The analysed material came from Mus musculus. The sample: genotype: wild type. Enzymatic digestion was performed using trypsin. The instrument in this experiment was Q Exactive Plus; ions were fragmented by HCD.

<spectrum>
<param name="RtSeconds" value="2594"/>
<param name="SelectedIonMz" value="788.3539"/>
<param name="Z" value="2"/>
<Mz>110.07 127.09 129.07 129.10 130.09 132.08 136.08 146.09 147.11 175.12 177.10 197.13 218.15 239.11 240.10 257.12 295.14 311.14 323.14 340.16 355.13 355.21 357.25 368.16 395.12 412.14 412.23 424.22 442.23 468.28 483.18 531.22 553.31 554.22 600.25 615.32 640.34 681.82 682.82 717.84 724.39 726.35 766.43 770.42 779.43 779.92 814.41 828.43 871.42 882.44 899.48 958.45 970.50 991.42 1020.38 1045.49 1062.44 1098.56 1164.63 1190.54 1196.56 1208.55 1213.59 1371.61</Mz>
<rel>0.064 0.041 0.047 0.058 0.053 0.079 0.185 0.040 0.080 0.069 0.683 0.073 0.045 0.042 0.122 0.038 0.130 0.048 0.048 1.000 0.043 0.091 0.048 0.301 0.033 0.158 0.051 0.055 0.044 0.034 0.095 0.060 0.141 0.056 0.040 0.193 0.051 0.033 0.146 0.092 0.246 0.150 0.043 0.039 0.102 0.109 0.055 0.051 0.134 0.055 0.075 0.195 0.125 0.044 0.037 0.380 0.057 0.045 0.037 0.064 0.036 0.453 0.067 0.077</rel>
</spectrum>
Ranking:
* [Carbamidomethyl]-FYYSSGSSSPTHAK (0.80)
* anything else (0.20)
Observed mass: 1574.693 Da
Peak assignments:
m/z 147.11: y1
m/z 218.15: y2
m/z 355.21: y3
m/z 553.31: y5
m/z 640.34: y6
m/z 814.41: y8
m/z 871.42: y9
m/z 958.45: y10
m/z 1045.49: y11
m/z 1208.55: y12
m/z 1371.61: y13
m/z 368.16: b2
m/z 531.22: b3
m/z 129.10: y1-H2O
m/z 130.09: y1-NH3
m/z 1190.54: y12-H2O
m/z 177.10: a1
m/z 340.16: a2
m/z 239.11: int(TH)
m/z 110.07: imm H
m/z 136.08: imm Y